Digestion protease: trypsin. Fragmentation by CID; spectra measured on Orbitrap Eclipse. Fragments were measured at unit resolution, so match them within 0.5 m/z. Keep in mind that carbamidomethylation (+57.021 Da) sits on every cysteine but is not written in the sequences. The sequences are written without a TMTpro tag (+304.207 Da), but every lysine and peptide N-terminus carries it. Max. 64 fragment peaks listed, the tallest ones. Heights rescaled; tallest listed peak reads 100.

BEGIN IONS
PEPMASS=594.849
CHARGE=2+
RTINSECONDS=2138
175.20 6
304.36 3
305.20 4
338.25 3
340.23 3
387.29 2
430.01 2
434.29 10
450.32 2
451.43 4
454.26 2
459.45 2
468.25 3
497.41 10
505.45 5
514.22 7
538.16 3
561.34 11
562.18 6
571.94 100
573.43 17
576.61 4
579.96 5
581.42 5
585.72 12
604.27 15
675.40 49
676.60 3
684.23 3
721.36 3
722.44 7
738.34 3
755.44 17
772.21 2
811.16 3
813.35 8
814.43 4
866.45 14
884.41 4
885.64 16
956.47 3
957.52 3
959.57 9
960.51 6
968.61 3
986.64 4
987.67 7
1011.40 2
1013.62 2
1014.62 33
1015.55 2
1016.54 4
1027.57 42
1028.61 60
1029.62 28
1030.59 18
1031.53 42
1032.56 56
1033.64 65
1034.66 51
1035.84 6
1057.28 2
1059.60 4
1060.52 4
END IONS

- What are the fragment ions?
  175.20 y1, 304.36 y2, 514.22 y4, 755.44 y7, 434.29 b1, 505.45 b2, 604.27 b3, 675.40 b4, 885.64 b6, 1014.62 b7, 497.41 y4-NH3, 738.34 y7-NH3, 986.64 a7, 585.72 p-H2O^2+, 1015.55 b7 13C

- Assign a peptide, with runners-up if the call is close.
    T(+27.99)AVAPIER [high]

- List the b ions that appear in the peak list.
  b1, b2, b3, b4, b6 and b7.

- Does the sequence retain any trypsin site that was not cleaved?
  None.